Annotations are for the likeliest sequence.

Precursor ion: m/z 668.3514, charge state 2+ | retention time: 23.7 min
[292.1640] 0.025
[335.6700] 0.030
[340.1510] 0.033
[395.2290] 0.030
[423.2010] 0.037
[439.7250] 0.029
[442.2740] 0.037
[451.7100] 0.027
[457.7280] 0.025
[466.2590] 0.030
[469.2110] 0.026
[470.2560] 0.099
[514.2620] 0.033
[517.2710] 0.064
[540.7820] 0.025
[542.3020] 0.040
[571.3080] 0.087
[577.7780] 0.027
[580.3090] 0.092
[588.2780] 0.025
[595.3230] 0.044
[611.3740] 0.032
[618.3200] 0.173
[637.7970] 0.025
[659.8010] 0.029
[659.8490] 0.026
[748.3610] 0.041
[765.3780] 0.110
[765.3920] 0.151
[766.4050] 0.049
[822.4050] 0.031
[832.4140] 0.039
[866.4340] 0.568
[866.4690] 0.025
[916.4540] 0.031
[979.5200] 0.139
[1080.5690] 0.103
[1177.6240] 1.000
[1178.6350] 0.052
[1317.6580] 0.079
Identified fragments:
mz,ion
1177.6240,y10
866.4340,y7
618.3200,y5
765.3920,y6
979.5200,y8
1080.5690,y9
470.2560,b5
580.3090,y10-H2O 2+
571.3080,b6
517.2710,y4
1178.6350,y10 isotope
748.3610,y6-NH3
916.4540,b9-H2O
540.7820,y9 2+
Top hit: ASPTLTFTDINR (secure, 99%)
Mods: none; Molecular formula: C58H94N16O20; Theoretical neutral mass: 1334.6830 Da; Error: +3.9 ppm; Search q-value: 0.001; Protein match: Lipid A 1-diphosphate synthase (lpxT, P76445); Taxon: Escherichia coli; Stretches of unproven order: A1-S2, D9-R12

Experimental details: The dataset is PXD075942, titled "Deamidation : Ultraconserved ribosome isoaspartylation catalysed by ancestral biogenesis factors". The sample originates from Escherichia coli. The study asks how the conserved isoaspartate in ribosomal protein uS11 is installed, showing that YbeY in bacteria, mitochondria and plastids and Fap7 in eukaryotes and archaea catalyse it. This dataset holds a single bottom-up proteomics run of an Escherichia coli protein sample used to examine uS11 deamidation and isoaspartylation. Sample conditions: dose: 100 ng injected. Peptides were generated by digestion with trypsin. Instrument | timsTOF Pro 2.